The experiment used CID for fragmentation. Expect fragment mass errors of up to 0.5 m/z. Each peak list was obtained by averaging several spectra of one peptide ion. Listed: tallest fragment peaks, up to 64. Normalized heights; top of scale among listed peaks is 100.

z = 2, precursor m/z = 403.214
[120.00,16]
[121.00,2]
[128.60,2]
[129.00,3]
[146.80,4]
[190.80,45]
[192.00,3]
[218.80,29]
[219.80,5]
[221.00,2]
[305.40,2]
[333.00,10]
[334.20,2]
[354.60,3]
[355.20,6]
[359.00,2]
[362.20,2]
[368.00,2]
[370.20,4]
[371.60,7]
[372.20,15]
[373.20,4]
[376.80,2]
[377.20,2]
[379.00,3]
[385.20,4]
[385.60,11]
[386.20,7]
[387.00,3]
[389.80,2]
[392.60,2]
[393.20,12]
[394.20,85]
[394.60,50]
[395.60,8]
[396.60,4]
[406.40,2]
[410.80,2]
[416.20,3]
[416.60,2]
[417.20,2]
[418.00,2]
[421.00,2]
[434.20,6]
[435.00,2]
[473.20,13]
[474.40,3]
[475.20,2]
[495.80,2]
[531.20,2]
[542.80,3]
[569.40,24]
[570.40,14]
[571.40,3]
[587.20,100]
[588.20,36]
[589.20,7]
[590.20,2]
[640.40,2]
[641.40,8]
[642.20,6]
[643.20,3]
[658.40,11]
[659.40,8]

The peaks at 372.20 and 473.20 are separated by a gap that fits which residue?
The distance between the peaks is 101.00, which fits the residue mass of threonine (T), 101.05.

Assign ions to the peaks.
190.80  a2
218.80  b2
333.00  b3
355.20  y3-NH3
372.20  y3
373.20  y3 isotope
394.20  parent-H2O++
416.20  b4-H2O
434.20  b4
473.20  y4
474.40  y4 isotope
531.20  b5
569.40  y5-H2O
587.20  y5
588.20  y5 isotope
658.40  y6

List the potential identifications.
FANTPQK (confidence 0.99)

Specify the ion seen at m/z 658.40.
m/z 658.40 is assigned as y6, that is, the last 6 residues (ANTPQK), charge 1+.